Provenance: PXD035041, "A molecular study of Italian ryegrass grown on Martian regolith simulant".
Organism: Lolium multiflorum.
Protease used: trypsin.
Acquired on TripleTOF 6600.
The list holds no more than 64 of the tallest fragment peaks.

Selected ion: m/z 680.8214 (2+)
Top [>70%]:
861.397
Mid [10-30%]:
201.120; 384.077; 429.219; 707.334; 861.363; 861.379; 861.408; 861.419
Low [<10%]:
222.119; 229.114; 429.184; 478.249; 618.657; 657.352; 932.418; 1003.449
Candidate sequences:
1. DLEAAPGGGDYAPK, 90%
Mods: none; Error: -1.8 ppm; Intensity explained: 28%; Protein match: Uncharacterized protein (QYE76_045101, A0AAD8TLX1); Residues: 4-17; Species: Lolium multiflorum; Precursor neutral mass: 1359.628 Da
Annotated peaks: a2 201.120, b2 229.114, b4 429.184, y4 478.249, y7 707.334, y9 861.408, y10 932.418, y11 1003.449